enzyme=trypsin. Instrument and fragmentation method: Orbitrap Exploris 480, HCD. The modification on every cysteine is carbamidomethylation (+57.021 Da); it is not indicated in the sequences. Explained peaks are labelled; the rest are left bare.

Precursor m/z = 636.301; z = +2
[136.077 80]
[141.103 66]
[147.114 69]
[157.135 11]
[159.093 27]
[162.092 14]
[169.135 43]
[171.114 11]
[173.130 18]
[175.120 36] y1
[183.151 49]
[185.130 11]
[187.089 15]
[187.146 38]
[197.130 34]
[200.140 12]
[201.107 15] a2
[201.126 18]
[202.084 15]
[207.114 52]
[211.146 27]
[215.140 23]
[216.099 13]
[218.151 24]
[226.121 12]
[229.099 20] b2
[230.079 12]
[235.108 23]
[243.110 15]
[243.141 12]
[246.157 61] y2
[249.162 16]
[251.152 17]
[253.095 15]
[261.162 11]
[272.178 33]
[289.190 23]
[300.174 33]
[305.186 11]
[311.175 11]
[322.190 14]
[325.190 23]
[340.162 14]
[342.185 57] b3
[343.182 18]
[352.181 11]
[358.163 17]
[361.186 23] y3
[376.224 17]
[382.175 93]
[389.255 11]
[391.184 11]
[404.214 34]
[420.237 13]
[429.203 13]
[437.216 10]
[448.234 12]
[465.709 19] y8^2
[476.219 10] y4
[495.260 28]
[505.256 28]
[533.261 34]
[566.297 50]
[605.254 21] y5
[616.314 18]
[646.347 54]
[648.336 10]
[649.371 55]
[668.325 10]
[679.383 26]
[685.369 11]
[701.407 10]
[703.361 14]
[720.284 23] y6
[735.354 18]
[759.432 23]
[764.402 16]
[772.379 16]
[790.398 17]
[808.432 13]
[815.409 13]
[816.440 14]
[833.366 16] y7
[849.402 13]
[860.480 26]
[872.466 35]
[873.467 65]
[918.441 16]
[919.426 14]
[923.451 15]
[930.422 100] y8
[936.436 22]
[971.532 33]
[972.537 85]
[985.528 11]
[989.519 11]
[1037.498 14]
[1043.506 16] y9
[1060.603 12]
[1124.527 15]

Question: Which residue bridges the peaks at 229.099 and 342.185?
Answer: The difference is 113.086, which corresponds to leucine or isoleucine (L/I), residue mass 113.084.

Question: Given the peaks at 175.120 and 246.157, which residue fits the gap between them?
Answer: The spacing comes out at 71.037. That corresponds to alanine (A), residue mass 71.037.

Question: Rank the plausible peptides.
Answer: MPLPLDEN[Deamidated]DAR (confidence 0.99)

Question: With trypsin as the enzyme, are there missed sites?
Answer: Zero.

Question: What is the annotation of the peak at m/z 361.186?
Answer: Peak m/z 361.186 -> y3: the last 3 residues (DAR), charge 1+.

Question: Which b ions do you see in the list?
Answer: b2 and b3.

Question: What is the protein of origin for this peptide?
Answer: Carboxylesterase type B domain-containing protein (A0A8R2ALI7), residues 459 to 469.